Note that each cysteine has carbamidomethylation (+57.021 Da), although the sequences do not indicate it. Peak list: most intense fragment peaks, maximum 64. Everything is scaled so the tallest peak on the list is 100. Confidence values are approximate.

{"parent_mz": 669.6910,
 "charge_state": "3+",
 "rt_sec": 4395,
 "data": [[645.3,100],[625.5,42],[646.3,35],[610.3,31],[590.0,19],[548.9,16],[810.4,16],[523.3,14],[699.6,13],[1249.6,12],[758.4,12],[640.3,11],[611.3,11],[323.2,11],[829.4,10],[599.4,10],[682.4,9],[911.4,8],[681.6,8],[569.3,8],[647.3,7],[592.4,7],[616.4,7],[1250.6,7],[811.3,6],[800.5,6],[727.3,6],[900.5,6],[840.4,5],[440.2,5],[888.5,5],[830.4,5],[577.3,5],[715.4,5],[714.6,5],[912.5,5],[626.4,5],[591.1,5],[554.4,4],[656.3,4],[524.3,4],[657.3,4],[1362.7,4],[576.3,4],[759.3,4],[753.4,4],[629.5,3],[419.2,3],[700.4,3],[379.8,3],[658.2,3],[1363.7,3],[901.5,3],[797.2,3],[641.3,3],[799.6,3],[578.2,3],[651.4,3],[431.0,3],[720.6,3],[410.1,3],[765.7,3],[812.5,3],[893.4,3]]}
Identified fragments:
323.2,y(5)^2+
379.8,y(6)^2+
410.1,b(4)
419.2,y(3)
523.3,b(5)
524.3,b(5) isotope
548.9,y(10)^2+
554.4,b(11)^2+
590.0,b(12)^2+
592.4,b(6)-H2O
599.4,y(11)^2+
610.3,b(6)
611.3,b(6) isotope
625.5,b(13)^2+
645.3,y(5)
646.3,y(5) isotope
699.6,y(13)^2+
758.4,y(6)
759.3,y(6) isotope
799.6,y(15)^2+
810.4,b(8)
811.3,b(8) isotope
829.4,y(7)
830.4,y(7) isotope
893.4,b(9)-H2O
900.5,y(8)
901.5,y(8) isotope
911.4,b(9)
912.5,b(9) isotope
1249.6,b(13)
1250.6,b(13) isotope
1362.7,b(14)
1363.7,b(14) isotope
Proposed peptides:
#1 PSPQLSAETPVAALPEFPR, 99%
Modified residues: none
Monoisotopic mass: 2006.0473 Da
Mass error: +1.9 ppm
Share of listed intensity explained: 74%
Bond coverage: 10 of 18
Protein match: Tensin-1 (Tns1, E9Q0S6)
Position in protein: 846-864
Precursor neutral mass: 2006.051 Da

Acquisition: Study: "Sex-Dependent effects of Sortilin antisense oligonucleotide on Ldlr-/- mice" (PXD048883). The sample analysed here came from Mus musculus. Sample conditions: material: aortic arch; genotype: Ldlr knockout; medium: high-fat diet; time: 15 weeks of treatment; treatment: control antisense oligonucleotide (ASO-CT). The digest was prepared with trypsin. Fragmentation by CID; spectra measured on Orbitrap Fusion Lumos. The fragment scans are low resolution (about ±0.5 m/z).